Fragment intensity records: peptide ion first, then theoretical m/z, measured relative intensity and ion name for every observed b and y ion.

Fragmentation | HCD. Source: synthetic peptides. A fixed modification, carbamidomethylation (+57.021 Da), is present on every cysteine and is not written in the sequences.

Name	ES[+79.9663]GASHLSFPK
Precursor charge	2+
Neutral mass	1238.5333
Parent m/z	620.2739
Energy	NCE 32
244.166|999 "y2"
478.266|250 "y4"
591.350|200 "y5"
147.113|190 "y1"
728.409|190 "y6"
815.441|190 "y7"
408.224|100 "y7++"
472.253|90 "y9++"
364.708|80 "y6++"
391.234|80 "y3"
443.743|40 "y8++"
943.500|30 "y9"

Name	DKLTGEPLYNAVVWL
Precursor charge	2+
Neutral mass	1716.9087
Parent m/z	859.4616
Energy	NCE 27
318.181|999 "y2"
601.806|490 "b11++"
1400.742|390 "b13"
644.325|270 "b6"
1301.674|260 "b12"
651.340|210 "b12++"
793.914|160 "b14++"
417.250|140 "y3"
1202.605|140 "b11"
566.288|120 "b10++"
700.875|120 "b13++"
1017.525|90 "b9"
854.462|70 "b8"
1131.568|50 "b10"
458.261|40 "b4"
1074.598|40 "y9"
244.129|30 "b2"
357.213|30 "b3"
509.266|20 "b9++"
741.378|20 "b7"
515.282|10 "b5"

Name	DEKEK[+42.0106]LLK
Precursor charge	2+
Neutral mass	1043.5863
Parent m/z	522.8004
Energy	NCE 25
465.287|999 "y7++"
400.766|440 "y6++"
672.429|260 "y5"
800.524|210 "y6"
147.113|200 "y1"
898.488|170 "b7"
785.404|130 "b6"
260.197|100 "y2"
543.386|100 "y4"
245.077|80 "b2"
502.214|50 "b4"
672.320|50 "b5"
373.281|40 "y3"
373.172|20 "b3"
393.206|20 "b6++"